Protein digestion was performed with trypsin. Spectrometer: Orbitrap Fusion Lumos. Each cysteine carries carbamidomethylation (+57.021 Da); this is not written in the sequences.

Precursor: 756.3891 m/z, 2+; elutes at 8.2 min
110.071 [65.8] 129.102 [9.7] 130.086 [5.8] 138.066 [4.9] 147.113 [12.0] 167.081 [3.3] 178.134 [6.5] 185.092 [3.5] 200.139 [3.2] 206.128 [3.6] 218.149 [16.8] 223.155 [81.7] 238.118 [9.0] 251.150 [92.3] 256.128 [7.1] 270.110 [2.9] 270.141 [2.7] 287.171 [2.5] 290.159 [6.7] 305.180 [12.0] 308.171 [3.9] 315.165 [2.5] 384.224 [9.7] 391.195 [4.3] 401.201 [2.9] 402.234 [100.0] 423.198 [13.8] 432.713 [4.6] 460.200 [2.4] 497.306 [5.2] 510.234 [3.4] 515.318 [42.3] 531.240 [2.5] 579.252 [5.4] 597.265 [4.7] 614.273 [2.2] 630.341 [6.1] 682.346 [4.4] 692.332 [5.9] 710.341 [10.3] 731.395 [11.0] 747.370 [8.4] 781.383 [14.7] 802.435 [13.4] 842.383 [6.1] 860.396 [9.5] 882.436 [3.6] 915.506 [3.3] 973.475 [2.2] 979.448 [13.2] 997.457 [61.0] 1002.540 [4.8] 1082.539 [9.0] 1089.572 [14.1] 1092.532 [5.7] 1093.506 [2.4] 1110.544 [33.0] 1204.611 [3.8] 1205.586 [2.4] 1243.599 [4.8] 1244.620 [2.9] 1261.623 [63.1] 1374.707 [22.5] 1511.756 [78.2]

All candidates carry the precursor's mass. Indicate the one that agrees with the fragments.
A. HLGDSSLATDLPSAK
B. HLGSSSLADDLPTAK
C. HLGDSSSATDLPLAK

Chosen: A (HLGDSSLATDLPSAK).

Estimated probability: 99%
Marked peaks:
immonium H: 110.071
y1-H2O: 129.102
y1-NH3: 130.086
y1: 147.113
PS-H2O internal: 167.081
PS internal: 185.092
y2-H2O: 200.139
y2: 218.149
a2: 223.155
PSA-H2O internal: 238.118
b2: 251.150
PSA internal: 256.128
y3-H2O: 287.171
b3-H2O: 290.159
y3: 305.180
b3: 308.171
y4-H2O: 384.224
b8 2+: 391.195
LATD internal: 401.201
y4: 402.234
b4: 423.198
b9-H2O 2+: 432.713
y5-H2O: 497.306
b5: 510.234
y5: 515.318
b6-H2O: 579.252
b6: 597.265
y6: 630.341
a7: 682.346
b7-H2O: 692.332
b7: 710.341
y7: 731.395
prec-H2O 2+: 747.370
b8: 781.383
y8: 802.435
b9: 882.436
y9: 915.506
b10-H2O: 979.448
b10: 997.457
y10: 1002.540
a11: 1082.539
y11: 1089.572
b11-H2O: 1092.532
b11: 1110.544
y12: 1204.611
y13-H2O: 1243.599
y13-NH3: 1244.620
y13: 1261.623
y14: 1374.707